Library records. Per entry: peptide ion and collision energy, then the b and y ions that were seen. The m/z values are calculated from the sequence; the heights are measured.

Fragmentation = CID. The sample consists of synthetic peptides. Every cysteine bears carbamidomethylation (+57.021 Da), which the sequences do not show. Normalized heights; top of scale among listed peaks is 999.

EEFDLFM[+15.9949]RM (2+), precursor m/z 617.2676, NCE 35
m=259.092;h=70 = b2|m=306.159;h=210 = y2|m=406.161;h=30 = b3|m=453.195;h=470 = y3|m=488.225;h=270 = y7 2+|m=521.188;h=40 = b4|m=542.742;h=170 = b8 2+|m=552.746;h=30 = y8 2+|m=600.263;h=999 = y4|m=634.272;h=50 = b5|
m=713.347;h=220 = y5|m=781.340;h=40 = b6|m=828.374;h=250 = y6|m=928.376;h=20 = b7|m=975.443;h=170 = y7

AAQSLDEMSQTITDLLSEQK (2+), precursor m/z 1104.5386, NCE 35
m=358.172;h=34 = b4|m=404.214;h=80 = y3|m=471.256;h=46 = b5|m=491.246;h=459 = y4|m=574.314;h=11 = y10 2+|m=586.283;h=103 = b6|m=604.330;h=241 = y5|m=681.859;h=57 = y12 2+|m=715.326;h=80 = b7|m=717.414;h=264 = y6|
m=747.379;h=57 = y13 2+|m=811.901;h=57 = y14 2+|m=832.441;h=276 = y7|m=846.366;h=264 = b8|m=869.414;h=46 = y15 2+|m=925.956;h=92 = y16 2+|m=933.398;h=999 = b9|m=969.472;h=264 = y17 2+|m=1033.502;h=103 = y18 2+|m=1046.573;h=448 = y9|
m=1061.457;h=609 = b10|m=1069.020;h=241 = y19 2+|m=1147.620;h=609 = y10|m=1162.505;h=184 = b11|m=1275.589;h=321 = b12|m=1362.711;h=586 = y12|m=1376.636;h=138 = b13|m=1491.663;h=172 = b14|m=1493.752;h=517 = y13|m=1604.747;h=172 = b15|
m=1622.794;h=126 = y14|m=1717.831;h=344 = b16|m=1737.821;h=184 = y15|m=1804.863;h=69 = b17|m=1850.905;h=34 = y16|m=1933.906;h=34 = b18|m=1937.937;h=57 = y17

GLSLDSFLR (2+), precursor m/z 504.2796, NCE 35
m=171.113;h=162 = b2|m=175.119;h=54 = y1|m=258.145;h=162 = b3|m=288.203;h=108 = y2|m=371.229;h=108 = b4|m=419.227;h=432 = y7 2+|m=435.271;h=108 = y3|m=475.769;h=297 = y8 2+|m=486.256;h=324 = b5|m=522.303;h=351 = y4|
m=573.288;h=54 = b6|m=637.330;h=999 = y5|m=720.356;h=54 = b7|m=750.414;h=297 = y6|m=833.440;h=81 = b8|m=837.446;h=945 = y7

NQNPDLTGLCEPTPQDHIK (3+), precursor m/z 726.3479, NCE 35
m=243.109;h=90 = b2|m=357.152;h=50 = b3|m=369.201;h=20 = y6 2+|m=397.256;h=10 = y3|m=468.251;h=50 = y8 2+|m=512.283;h=10 = y4|m=569.231;h=20 = b5|m=612.788;h=60 = y10 2+|m=640.341;h=40 = y5|m=669.330;h=50 = y11 2+|
m=682.315;h=80 = b6|m=697.840;h=120 = y12 2+|m=737.394;h=50 = y6|m=748.364;h=80 = y13 2+|m=804.906;h=60 = y14 2+|m=838.442;h=10 = y7|m=840.385;h=20 = b8|m=862.420;h=30 = y15 2+|m=910.946;h=999 = y16 2+|m=935.495;h=80 = y8|
m=953.469;h=30 = b9|m=959.423;h=50 = b17 2+|m=967.967;h=889 = y17 2+|m=1015.965;h=10 = b18 2+|m=1224.568;h=20 = y10|m=1242.542;h=10 = b11

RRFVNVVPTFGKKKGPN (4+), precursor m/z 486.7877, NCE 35
m=187.120;h=18 = b4 3+|m=230.114;h=88 = y2|m=272.166;h=35 = y5 2+|m=280.177;h=18 = b4 2+|m=287.135;h=53 = y3|m=291.180;h=35 = b7 3+|m=313.210;h=53 = b2|m=323.531;h=35 = b8 3+|m=336.214;h=70 = y6 2+|m=337.198;h=105 = b5 2+|
m=357.214;h=88 = b9 3+|m=358.542;h=35 = y10 3+|m=364.724;h=228 = y7 2+|m=386.732;h=368 = b6 2+|m=391.564;h=105 = y11 3+|m=406.237;h=35 = b10 3+|m=415.230;h=175 = y4|m=424.587;h=53 = y12 3+|m=425.244;h=53 = b11 3+|m=436.267;h=999 = b7 2+|
m=438.259;h=140 = y8 2+|m=460.278;h=526 = b3|m=462.602;h=123 = y13 3+|m=467.942;h=386 = b12 3+|m=495.624;h=18 = y14 3+|m=510.640;h=140 = b13 3+|m=535.317;h=579 = b9 2+|m=537.309;h=315 = y10 2+|m=543.325;h=280 = y5|m=544.647;h=105 = y15 3+|
m=553.339;h=193 = b14 3+|m=559.346;h=53 = b4|m=572.346;h=280 = b15 3+|m=586.843;h=158 = y11 2+|m=596.681;h=123 = y16 3+|m=604.697;h=193 = b16 3+|m=608.851;h=228 = b10 2+|m=636.377;h=70 = y12 2+|m=637.362;h=526 = b11 2+|m=671.420;h=88 = y6|
m=673.389;h=53 = b5|m=693.399;h=105 = y13 2+|m=701.409;h=105 = b12 2+|m=728.441;h=210 = y7|m=742.933;h=53 = y14 2+|m=765.457;h=53 = b13 2+|m=772.458;h=35 = b6|m=858.015;h=105 = b15 2+|m=871.526;h=35 = b7|m=875.510;h=53 = y8

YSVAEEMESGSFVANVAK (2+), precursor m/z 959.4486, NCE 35
m=317.218;h=50 = y3|m=421.208;h=20 = b4|m=431.261;h=250 = y4|m=502.298;h=430 = y5|m=550.251;h=40 = b5|m=554.785;h=10 = y11 2+|m=601.367;h=300 = y6|m=679.293;h=60 = b6|m=748.435;h=390 = y7|m=749.348;h=90 = y14 2+|
m=784.867;h=30 = y15 2+|m=810.334;h=210 = b7|m=834.401;h=110 = y16 2+|m=835.467;h=350 = y8|m=877.917;h=40 = y17 2+|m=892.489;h=809 = y9|m=939.376;h=200 = b8|m=979.521;h=999 = y10|m=1026.408;h=160 = b9|m=1083.430;h=100 = b10|
m=1108.563;h=649 = y11|m=1170.462;h=130 = b11|m=1239.604;h=579 = y12|m=1317.530;h=120 = b12|m=1368.646;h=410 = y13|m=1416.599;h=320 = b13|m=1487.636;h=220 = b14|m=1497.689;h=270 = y14|m=1568.726;h=150 = y15|m=1601.679;h=90 = b15|
m=1700.747;h=240 = b16|m=1754.827;h=30 = y17|m=1771.784;h=120 = b17

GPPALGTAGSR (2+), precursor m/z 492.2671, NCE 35
m=155.081;h=80 = b2|m=252.134;h=50 = b3|m=262.151;h=30 = y2|m=319.172;h=130 = y3|m=323.171;h=130 = b4|m=390.210;h=80 = y4|m=415.230;h=210 = y9 2+|m=436.255;h=789 = b5|m=463.756;h=30 = y10 2+|m=548.279;h=999 = y6|
m=594.325;h=40 = b7|m=661.363;h=260 = y7|m=665.362;h=90 = b8|m=722.383;h=30 = b9|m=732.400;h=120 = y8|m=829.453;h=709 = y9

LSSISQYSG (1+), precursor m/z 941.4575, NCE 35
m=288.155;h=10 = b3|m=326.135;h=70 = y3|m=401.239;h=30 = b4|m=454.193;h=130 = y4|m=488.271;h=40 = b5|m=541.225;h=340 = y5|m=616.330;h=340 = b6|m=654.309;h=130 = y6|m=741.341;h=220 = y7|m=779.393;h=999 = b7|
m=828.373;h=30 = y8|m=866.425;h=450 = b8

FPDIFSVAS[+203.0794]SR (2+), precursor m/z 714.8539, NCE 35
m=245.128;h=90 = b2|m=262.151;h=80 = y2|m=360.155;h=260 = b3|m=361.688;h=80 = y5 2+|m=473.239;h=599 = b4|m=478.738;h=180 = y7 2+|m=535.280;h=20 = y8 2+|m=552.262;h=470 = y3|m=592.793;h=200 = y9 2+|m=620.308;h=689 = b5|
m=623.299;h=999 = y4|m=641.320;h=200 = y10 2+|m=707.340;h=80 = b6|m=722.368;h=140 = y5|m=806.408;h=360 = b7|m=809.400;h=819 = y6|m=877.445;h=190 = b8|m=956.468;h=919 = y7|m=1069.552;h=120 = y8|m=1167.557;h=50 = b9|
m=1184.579;h=240 = y9|m=1254.589;h=20 = b10|m=1281.632;h=30 = y10

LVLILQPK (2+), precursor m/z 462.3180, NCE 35
m=213.160;h=320 = b2|m=244.166;h=60 = y2|m=326.244;h=130 = b3|m=356.242;h=90 = y6 2+|m=372.224;h=110 = y3|m=439.328;h=150 = b4|m=485.308;h=250 = y4|m=552.412;h=90 = b5|m=598.392;h=200 = y5|m=680.471;h=50 = b6|
m=711.476;h=999 = y6

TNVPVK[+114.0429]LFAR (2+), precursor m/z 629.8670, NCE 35
m=216.098;h=240 = b2|m=246.156;h=20 = y2|m=315.166;h=170 = b3|m=393.224;h=60 = y3|m=472.787;h=609 = y7 2+|m=506.309;h=80 = y4|m=507.293;h=20 = b8 2+|m=511.287;h=20 = b5|m=522.322;h=310 = y8 2+|m=579.343;h=20 = y9 2+|
m=748.446;h=70 = y5|m=753.425;h=30 = b6|m=847.515;h=30 = y6|m=866.509;h=30 = b7|m=944.568;h=999 = y7|m=1013.578;h=30 = b8|m=1043.636;h=70 = y8|m=1084.615;h=20 = b9

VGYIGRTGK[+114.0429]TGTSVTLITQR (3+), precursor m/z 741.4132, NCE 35
m=259.158;h=10 = y4 2+|m=303.178;h=60 = y2|m=320.160;h=140 = b3|m=366.224;h=20 = y6 2+|m=374.211;h=30 = b7 2+|m=402.722;h=20 = b8 2+|m=404.225;h=340 = y3|m=433.245;h=90 = b4|m=459.274;h=50 = y8 2+|m=490.266;h=30 = b5|
m=509.798;h=30 = y9 2+|m=517.309;h=480 = y4|m=523.791;h=170 = b9 2+|m=538.309;h=30 = y10 2+|m=574.315;h=200 = b10 2+|m=588.833;h=120 = y11 2+|m=602.825;h=190 = b11 2+|m=630.393;h=539 = y5|m=646.367;h=240 = b6|m=653.349;h=380 = b12 2+|
m=696.865;h=519 = b13 2+|m=709.902;h=420 = y12 2+|m=731.441;h=999 = y6|m=746.399;h=20 = b14 2+|m=747.415;h=60 = b7|m=788.936;h=120 = y14 2+|m=796.923;h=350 = b15 2+|m=804.436;h=100 = b8|m=830.509;h=330 = y7|m=853.465;h=280 = b16 2+|
m=866.987;h=50 = y15 2+|m=895.498;h=579 = y16 2+|m=910.007;h=460 = b17 2+|m=917.541;h=490 = y8|m=952.040;h=230 = y17 2+|m=960.531;h=170 = b18 2+|m=1018.589;h=160 = y9|m=1024.560;h=130 = b19 2+|m=1033.571;h=40 = y18 2+|m=1046.574;h=130 = b9|
m=1062.082;h=90 = y19 2+|m=1075.611;h=190 = y10|m=1147.622;h=30 = b10|m=1176.658;h=110 = y11|m=1204.643;h=40 = b11|m=1305.691;h=20 = b12

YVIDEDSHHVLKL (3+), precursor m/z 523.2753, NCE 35
m=263.139;h=100 = b2|m=376.223;h=10 = b3|m=417.253;h=30 = y7 2+|m=472.349;h=10 = y4|m=474.767;h=20 = y8 2+|m=480.209;h=20 = b8 2+|m=491.250;h=20 = b4|m=539.288;h=40 = y9 2+|m=596.801;h=120 = y10 2+|m=653.344;h=999 = y11 2+|
m=654.815;h=260 = b11 2+|m=718.862;h=50 = b12 2+|m=735.320;h=180 = b6